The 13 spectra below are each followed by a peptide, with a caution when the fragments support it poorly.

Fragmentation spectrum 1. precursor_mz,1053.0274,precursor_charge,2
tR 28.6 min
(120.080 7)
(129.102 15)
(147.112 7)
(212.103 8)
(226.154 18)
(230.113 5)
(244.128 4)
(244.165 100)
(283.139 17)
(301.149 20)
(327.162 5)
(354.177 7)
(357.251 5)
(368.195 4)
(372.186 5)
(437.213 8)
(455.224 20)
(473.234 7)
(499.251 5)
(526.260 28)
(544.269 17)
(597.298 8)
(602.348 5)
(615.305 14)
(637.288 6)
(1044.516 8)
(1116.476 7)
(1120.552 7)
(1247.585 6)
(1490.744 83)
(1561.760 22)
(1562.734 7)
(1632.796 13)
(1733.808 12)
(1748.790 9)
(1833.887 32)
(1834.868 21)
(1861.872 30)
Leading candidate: AASAATAAPTATPAAQESGTIPK, carrying a sodium ion in place of a proton (+21.982 Da) at an undetermined site, probability 0.90
Assignments:
129.102 y(1)-H2O
147.112 y(1)
212.103 b(3)-H2O
226.154 y(2)-H2O
230.113 b(3)
244.128 int AAT
244.165 y(2)
283.139 b(4)-H2O
301.149 b(4)
354.177 b(5)-H2O
357.251 y(3)
372.186 b(5)
455.224 b(6)-H2O
473.234 b(6)
526.260 b(7)-H2O
544.269 b(7)
597.298 b(8)-H2O
602.348 y(6)
615.305 b(8)
1044.516 prec-NH3^2
1120.552 y(11)
1490.744 y(15)
1561.760 y(16)
1632.796 y(17)
1748.790 b(20)
1833.887 a(21)
1861.872 b(21)

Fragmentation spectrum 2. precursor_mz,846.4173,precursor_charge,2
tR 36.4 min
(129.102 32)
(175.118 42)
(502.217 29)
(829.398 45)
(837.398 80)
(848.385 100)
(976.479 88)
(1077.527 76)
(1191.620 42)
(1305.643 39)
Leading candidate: ETGVDLTKDN(+0.98)MALQR, probability 0.45; alternatively ETGVDLTKDNMALQ(+0.98)R, probability 0.40
The doubt is over which residue is modified.
Assignments for the first candidate:
175.118 y(1)
502.217 b(5)
837.398 prec-H2O^2
848.385 y(7)
976.479 y(8)
1077.527 y(9)
1305.643 y(11)

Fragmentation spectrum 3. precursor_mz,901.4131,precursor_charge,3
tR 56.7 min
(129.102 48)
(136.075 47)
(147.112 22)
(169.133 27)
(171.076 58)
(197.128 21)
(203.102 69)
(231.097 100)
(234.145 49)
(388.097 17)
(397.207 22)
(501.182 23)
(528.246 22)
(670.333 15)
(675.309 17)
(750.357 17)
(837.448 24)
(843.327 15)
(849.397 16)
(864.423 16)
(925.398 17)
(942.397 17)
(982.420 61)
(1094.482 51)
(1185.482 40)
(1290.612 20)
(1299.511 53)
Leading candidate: TELN(+0.98)YKNTEPVLDSDGSYFMYSK, probability 0.60; alternatively TELNYKN(+0.98)TEPVLDSDGSYFMYSK, probability 0.30
The doubt is over which residue is modified.
Assignments for the first candidate:
129.102 y(1)-H2O
136.075 immonium Y
147.112 y(1)
169.133 int PV-CO
197.128 int PV
203.102 a(2)
231.097 b(2)
234.145 y(2)
397.207 y(3)
528.246 y(4)
675.309 y(5)
750.357 b(6)
864.423 b(7)
925.398 y(7)
982.420 y(8)
1094.482 b(9)
1290.612 b(11)
1299.511 y(11)

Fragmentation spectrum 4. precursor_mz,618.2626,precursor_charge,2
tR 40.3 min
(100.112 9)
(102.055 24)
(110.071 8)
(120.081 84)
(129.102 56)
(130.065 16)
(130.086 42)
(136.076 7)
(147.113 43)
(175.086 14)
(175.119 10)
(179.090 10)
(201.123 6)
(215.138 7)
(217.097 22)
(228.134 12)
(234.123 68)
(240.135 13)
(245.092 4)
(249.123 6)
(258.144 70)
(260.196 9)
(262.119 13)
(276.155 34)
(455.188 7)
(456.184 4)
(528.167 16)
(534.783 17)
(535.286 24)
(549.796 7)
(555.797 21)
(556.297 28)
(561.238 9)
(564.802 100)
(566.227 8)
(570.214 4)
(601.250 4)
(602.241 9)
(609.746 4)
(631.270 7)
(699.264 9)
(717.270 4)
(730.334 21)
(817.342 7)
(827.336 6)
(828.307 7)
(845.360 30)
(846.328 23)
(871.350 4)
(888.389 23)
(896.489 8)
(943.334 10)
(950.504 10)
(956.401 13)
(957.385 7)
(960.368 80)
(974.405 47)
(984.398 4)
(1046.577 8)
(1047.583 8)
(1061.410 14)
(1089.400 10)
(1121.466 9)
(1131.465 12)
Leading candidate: NFEDVAFDEK and a sodium ion in place of a proton (+21.982 Da), position not fixed by the fragments, probability 0.90
Assignments:
102.055 immonium E
120.081 immonium F
129.102 y(1)-H2O
130.086 y(1)-NH3
147.113 y(1)
234.123 a(2)
245.092 b(2)-NH3
258.144 y(2)-H2O
262.119 b(2)
276.155 y(2)
455.188 int VAFD(+21.98)
561.238 y(9)^2
609.746 prec-NH3^2
631.270 y(5)
730.334 y(6)
845.360 y(7)
943.334 b(8)-NH3
956.401 y(8)-H2O
957.385 y(8)-NH3
960.368 b(8)
974.405 y(8)
1061.410 a(9)
1089.400 b(9)
1121.466 y(9)

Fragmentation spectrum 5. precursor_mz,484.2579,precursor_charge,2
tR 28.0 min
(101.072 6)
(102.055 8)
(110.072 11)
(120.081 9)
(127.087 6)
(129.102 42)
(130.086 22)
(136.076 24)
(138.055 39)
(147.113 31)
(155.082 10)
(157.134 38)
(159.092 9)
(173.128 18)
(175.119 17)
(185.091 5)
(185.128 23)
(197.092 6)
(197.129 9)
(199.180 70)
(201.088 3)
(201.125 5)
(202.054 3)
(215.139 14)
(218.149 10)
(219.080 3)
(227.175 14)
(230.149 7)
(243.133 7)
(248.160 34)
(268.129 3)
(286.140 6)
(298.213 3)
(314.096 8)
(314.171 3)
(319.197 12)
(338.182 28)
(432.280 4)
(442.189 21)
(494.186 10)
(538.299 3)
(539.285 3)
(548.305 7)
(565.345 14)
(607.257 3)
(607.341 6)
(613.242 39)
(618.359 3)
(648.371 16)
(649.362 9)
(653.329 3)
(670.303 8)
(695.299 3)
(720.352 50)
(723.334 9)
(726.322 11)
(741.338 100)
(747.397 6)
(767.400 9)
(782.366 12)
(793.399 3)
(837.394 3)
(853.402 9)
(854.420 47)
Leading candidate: IIALDGDTK and a sodium ion in place of a proton (+21.982 Da), position not fixed by the fragments, probability 0.90
Assignments:
129.102 y(1)-H2O
130.086 y(1)-NH3
147.113 y(1)
157.134 int IA-CO
185.128 int IA
199.180 a(2)
227.175 b(2)
230.149 y(2)-H2O
248.160 y(2)
286.140 int LDG
298.213 b(3)
442.189 y(4)
670.303 y(6)
720.352 b(7)
723.334 y(7)-H2O
741.338 y(7)
837.394 y(8)-NH3
854.420 y(8)

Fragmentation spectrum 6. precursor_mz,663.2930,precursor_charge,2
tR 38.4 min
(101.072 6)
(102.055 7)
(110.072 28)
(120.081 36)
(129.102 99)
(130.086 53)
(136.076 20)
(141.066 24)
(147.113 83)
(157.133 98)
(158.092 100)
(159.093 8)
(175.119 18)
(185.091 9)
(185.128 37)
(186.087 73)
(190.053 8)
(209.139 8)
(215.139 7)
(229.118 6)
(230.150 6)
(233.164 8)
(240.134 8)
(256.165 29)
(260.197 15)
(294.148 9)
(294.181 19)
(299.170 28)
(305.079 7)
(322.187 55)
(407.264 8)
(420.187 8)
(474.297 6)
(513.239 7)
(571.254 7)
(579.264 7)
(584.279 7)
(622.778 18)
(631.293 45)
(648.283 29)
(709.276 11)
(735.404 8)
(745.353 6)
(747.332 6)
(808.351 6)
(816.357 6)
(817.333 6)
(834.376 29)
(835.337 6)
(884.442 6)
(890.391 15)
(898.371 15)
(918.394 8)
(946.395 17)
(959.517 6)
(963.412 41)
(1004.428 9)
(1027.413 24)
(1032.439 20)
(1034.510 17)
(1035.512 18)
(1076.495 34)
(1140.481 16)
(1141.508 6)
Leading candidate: unidentified

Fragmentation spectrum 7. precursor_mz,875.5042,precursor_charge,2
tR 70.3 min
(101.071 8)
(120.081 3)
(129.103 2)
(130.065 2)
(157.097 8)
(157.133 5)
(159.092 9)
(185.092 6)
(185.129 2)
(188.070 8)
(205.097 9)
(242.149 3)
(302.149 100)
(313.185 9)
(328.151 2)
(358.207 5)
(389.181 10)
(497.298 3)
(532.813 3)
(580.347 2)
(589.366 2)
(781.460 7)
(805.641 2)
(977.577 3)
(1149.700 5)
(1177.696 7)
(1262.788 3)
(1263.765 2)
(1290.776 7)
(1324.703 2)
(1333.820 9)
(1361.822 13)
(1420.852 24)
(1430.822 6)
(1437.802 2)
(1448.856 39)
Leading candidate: ALQLAQRPVSLLASPW, probability 0.99
Error: +0.1 ppm | Peptide ends: one end was not made by the enzyme
Assignments:
101.071 immonium Q
157.097 int SP-CO
157.133 a(2)
159.092 immonium W
185.092 int SP
185.129 b(2)
205.097 y(1)
242.149 int LQ
302.149 y(2)
313.185 b(3)
389.181 y(3)
532.813 b(10)^2
580.347 b(11)-H2O^2
589.366 b(11)^2
781.460 b(7)
977.577 b(9)
1149.700 a(11)
1177.696 b(11)
1262.788 a(12)
1290.776 b(12)
1333.820 a(13)
1361.822 b(13)
1420.852 a(14)
1430.822 b(14)-H2O
1437.802 y(13)
1448.856 b(14)

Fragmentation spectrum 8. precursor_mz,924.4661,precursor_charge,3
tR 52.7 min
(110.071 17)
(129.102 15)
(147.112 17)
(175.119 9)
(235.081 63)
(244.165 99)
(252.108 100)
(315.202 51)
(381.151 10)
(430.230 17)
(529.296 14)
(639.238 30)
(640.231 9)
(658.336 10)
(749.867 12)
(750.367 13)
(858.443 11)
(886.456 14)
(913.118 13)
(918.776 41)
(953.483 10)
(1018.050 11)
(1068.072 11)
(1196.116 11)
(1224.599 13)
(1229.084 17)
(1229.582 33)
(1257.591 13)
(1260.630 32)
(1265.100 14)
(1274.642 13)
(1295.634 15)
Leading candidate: no reliable match

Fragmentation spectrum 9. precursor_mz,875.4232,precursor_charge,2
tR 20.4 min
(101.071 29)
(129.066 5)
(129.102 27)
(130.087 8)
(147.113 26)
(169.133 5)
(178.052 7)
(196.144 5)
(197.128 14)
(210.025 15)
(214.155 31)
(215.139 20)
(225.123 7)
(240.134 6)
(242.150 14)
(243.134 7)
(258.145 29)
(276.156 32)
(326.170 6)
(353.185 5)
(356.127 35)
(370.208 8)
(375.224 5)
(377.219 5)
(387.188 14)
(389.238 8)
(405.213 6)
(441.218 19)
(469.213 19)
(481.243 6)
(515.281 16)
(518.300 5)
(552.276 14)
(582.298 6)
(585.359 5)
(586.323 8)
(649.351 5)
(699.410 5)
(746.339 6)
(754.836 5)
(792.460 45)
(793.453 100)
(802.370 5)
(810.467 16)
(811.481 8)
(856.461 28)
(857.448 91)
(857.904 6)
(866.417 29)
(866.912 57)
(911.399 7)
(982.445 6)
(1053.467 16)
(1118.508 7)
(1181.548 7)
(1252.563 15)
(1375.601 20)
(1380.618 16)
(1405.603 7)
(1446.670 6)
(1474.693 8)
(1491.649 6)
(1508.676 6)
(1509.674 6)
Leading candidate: QLQQAQAAGAEQEVEK and a sodium ion in place of a proton (+21.982 Da), position not fixed by the fragments, probability 0.90
Assignments:
101.071 a(1)
129.066 int AG
129.102 y(1)-H2O
130.087 y(1)-NH3
147.113 y(1)
214.155 a(2)
225.123 b(2)-NH3
242.150 b(2)
258.145 y(2)-H2O
276.156 y(2)
353.185 b(3)-NH3
370.208 b(3)
375.224 y(3)
481.243 b(4)-NH3
552.276 b(5)-NH3
746.339 y(14)-NH3^2
866.417 prec-H2O^2
866.912 prec-NH3^2
911.399 y(8)
982.445 y(9)
1053.467 y(10)
1118.508 b(11)
1181.548 y(11)
1252.563 y(12)
1375.601 b(13)
1380.618 y(13)
1474.693 b(14)
1491.649 y(14)-NH3
1508.676 y(14)
1509.674 y(14) isotope

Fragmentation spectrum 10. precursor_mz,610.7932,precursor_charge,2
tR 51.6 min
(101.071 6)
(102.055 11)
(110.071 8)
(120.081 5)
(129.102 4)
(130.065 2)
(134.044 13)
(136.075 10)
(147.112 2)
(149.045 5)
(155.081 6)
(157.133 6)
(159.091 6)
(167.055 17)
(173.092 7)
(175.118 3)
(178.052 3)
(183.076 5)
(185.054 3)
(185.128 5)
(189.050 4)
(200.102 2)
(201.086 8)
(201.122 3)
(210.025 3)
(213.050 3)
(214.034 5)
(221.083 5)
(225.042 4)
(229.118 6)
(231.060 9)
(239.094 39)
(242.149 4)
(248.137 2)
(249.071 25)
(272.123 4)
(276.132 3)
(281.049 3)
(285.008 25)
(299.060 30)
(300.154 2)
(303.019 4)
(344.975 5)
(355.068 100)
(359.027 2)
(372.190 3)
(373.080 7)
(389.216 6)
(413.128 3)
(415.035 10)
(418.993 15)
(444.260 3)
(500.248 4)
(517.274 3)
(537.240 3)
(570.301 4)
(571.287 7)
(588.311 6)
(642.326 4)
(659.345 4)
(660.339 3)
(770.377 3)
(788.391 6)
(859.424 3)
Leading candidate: QFLQAAEAIDD, probability 0.99
Error: -0.2 ppm | Peptide ends: one end was not made by the enzyme
Assignments:
101.071 a(1)
102.055 immonium E
120.081 immonium F
134.044 y(1)
231.060 y(2)-H2O
248.137 a(2)
249.071 y(2)
272.123 int AAE
276.132 b(2)
300.154 int AID
372.190 b(3)-NH3
389.216 b(3)
500.248 b(4)-NH3
517.274 b(4)
570.301 b(5)-H2O
571.287 b(5)-NH3
588.311 b(5)
642.326 b(6)-NH3
659.345 b(6)
770.377 b(7)-H2O
788.391 b(7)
859.424 b(8)

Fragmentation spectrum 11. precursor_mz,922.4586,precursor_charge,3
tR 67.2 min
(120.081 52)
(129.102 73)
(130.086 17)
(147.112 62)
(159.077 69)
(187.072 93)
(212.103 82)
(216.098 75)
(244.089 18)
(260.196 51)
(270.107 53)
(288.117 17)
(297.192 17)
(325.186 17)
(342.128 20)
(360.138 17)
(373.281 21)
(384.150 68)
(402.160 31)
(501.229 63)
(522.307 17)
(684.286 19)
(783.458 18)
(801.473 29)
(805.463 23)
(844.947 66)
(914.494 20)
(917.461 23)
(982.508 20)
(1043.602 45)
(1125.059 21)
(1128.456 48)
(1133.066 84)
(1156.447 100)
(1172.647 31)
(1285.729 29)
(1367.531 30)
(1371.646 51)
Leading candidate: DATNVGDEGGFAPNILENKEGLELLK with a sodium ion in place of a proton (+21.982 Da) (unlocalised), probability 0.90
Assignments:
120.081 immonium F
129.102 y(1)-H2O
130.086 y(1)-NH3
147.112 y(1)
159.077 a(2)
187.072 b(2)
212.103 int PN
216.098 int TN
260.196 y(2)
270.107 b(3)-H2O
288.117 b(3)
325.186 int PNI
373.281 y(3)
384.150 b(4)-H2O
402.160 b(4)
501.229 b(5)
522.307 y(9)^2
783.458 y(7)-H2O
801.473 y(7)
805.463 y(14)^2
1043.602 y(9)
1128.456 a(12)
1133.066 y(21)^2
1156.447 b(12)
1172.647 y(10)
1285.729 y(11)
1367.531 b(14)

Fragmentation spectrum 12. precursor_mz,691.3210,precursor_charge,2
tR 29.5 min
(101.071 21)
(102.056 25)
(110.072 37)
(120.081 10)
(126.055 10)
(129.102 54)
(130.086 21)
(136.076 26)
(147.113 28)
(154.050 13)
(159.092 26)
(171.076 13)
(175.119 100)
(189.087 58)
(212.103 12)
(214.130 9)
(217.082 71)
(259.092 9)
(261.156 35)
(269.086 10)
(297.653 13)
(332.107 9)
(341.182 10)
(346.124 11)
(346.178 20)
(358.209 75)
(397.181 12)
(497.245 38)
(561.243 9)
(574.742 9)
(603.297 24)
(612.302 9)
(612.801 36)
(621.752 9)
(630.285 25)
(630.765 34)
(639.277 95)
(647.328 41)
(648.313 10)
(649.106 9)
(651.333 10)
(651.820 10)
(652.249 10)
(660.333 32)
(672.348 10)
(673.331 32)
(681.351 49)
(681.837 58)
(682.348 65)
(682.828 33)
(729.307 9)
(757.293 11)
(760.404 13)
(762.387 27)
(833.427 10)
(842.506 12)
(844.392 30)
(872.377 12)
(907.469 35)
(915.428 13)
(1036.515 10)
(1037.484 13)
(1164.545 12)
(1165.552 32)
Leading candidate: no confident match

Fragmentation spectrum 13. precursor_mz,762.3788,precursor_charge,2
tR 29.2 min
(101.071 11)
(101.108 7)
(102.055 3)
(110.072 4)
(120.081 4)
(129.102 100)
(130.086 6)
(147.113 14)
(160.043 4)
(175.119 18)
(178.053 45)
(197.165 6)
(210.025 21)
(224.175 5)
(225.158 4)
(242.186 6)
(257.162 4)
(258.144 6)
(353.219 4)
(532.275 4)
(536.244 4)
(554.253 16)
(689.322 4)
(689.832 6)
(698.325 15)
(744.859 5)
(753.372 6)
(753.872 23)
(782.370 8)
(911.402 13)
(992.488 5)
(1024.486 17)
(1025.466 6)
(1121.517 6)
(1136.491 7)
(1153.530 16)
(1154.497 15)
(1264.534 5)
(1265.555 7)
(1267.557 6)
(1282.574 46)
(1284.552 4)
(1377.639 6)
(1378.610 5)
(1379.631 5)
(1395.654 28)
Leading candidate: KLEELELDEQQK + a sodium ion in place of a proton (+21.982 Da) (site open), probability 0.90
Assignments:
101.071 immonium Q
101.108 a(1)
102.055 immonium E
129.102 y(1)-H2O
130.086 y(1)-NH3
147.113 y(1)
224.175 b(2)-H2O
225.158 b(2)-NH3
242.186 b(2)
257.162 y(2)-H2O
258.144 y(2)-NH3
353.219 b(3)-H2O
532.275 y(4)
689.322 b(11)^2
689.832 y(11)-NH3^2
698.325 y(11)^2
753.372 prec-H2O^2
753.872 prec-NH3^2
782.370 y(6)
911.402 y(7)
992.488 b(8)
1024.486 y(8)
1121.517 b(9)
1136.491 y(9)-NH3
1153.530 y(9)
1265.555 y(10)-NH3
1282.574 y(10)
1377.639 b(11)
1378.610 y(11)-NH3
1395.654 y(11)

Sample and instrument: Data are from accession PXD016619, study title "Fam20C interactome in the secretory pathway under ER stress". Sample from Homo sapiens. Recorded for this sample: strain: HepG2; material: cells; genotype: FLAG-tagged Fam20C overexpression; extract: anti-FLAG immunoprecipitation, in-gel digest. The proteins were cleaved with trypsin. Instrument and fragmentation method: Q Exactive, HCD.